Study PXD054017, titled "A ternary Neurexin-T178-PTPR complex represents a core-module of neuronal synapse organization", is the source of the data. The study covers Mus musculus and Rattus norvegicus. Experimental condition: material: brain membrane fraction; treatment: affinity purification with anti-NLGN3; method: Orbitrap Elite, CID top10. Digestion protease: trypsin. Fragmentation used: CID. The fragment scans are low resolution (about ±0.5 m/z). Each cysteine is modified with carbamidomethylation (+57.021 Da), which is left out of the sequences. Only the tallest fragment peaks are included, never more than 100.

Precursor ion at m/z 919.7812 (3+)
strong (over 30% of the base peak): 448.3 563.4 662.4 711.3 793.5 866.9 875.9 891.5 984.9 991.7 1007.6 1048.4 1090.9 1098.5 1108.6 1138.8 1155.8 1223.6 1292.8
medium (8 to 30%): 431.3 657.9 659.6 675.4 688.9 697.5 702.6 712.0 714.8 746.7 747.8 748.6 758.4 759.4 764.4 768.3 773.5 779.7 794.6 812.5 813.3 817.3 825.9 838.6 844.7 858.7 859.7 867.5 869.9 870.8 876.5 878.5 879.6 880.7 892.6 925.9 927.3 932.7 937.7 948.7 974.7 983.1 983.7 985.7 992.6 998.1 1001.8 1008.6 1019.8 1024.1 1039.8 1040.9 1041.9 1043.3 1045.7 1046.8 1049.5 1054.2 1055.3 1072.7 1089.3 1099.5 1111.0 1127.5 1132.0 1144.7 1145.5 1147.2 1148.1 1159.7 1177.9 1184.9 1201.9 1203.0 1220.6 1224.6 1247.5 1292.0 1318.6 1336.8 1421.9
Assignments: 448.3 y3 +CLR, 563.4 y4 +D, 662.4 y5 +V, 793.5 y6 +M, 1007.6 y8 +VD, 1108.6 y9 +T, 1223.6 y10 +D, 1336.8 y11 +L, 1090.9 y19++, 764.4 b7, 991.7 b9 +KV, 711.3 b13++, 768.3 b14++ +L, 875.9 b16++ +DT, 983.1 b18++ +VD, 1048.4 b19++ +M, 1098.5 b20++ +V, 1155.8 b21++ +D, 431.3 y3-NH3, 891.5 y7-NH3, 794.6 y6 M+1, 992.6 b9 M+1, 1008.6 y8 M+1, 1224.6 y10 M+1
Proposed peptide: YTSLLADKVGCNVLDTVDMVDCLR (prob. 99%)
Mods: only the fixed ones
Formula: C116H193N31O40S3
Monoisotopic mass: 2756.3183 Da
Bonds covered: 11 of 23
Measured neutral mass: 2756.322 Da
Order not fixed by the main ion series: Y1-L5, A6-D7, K8-V9, G10-V13, V17-D18, C22-R24